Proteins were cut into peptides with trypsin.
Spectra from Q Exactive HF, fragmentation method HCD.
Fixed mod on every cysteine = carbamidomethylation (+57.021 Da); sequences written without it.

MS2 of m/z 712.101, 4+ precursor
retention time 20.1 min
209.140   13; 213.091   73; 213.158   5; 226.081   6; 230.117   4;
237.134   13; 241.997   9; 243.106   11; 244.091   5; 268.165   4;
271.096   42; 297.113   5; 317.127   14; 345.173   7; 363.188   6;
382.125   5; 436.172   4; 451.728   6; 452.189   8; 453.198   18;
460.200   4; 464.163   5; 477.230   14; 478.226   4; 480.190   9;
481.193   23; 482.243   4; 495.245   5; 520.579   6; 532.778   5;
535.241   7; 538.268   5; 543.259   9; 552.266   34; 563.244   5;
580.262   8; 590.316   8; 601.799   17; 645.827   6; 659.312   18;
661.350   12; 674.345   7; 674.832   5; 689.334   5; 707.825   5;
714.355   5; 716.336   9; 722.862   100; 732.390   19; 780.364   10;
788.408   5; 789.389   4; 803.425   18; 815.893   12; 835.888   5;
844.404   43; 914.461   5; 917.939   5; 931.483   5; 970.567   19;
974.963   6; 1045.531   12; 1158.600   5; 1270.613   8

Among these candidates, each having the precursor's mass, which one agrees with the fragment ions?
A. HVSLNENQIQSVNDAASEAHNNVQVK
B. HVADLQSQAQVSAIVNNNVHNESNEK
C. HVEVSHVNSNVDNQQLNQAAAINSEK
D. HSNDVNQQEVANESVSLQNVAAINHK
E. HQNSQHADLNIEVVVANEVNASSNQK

It's C: HVEVSHVNSNVDNQQLNQAAAINSEK. Matched b and y ions by option: 1 for A, 2 for B, 20 for C, 0 for D and 0 for E.

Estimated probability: 99%
Ion assignments:
a2	209.140
y4-H2O^2+	230.117
b2	237.134
b6^2+	345.173
y3	363.188
b8^2+	451.728
y4-NH3	460.200
y4	477.230
b9^2+	495.245
b14^3+	520.579
b10-H2O^2+	543.259
b10^2+	552.266
y5	590.316
b11^2+	601.799
b12^2+	659.312
y6	661.350
b6	689.334
b13-NH3^2+	707.825
b13^2+	716.336
y7	732.390
b14^2+	780.364
b7	788.408
y8	803.425
b15-NH3^2+	835.888
y9-NH3	914.461
y9	931.483
y10	1045.531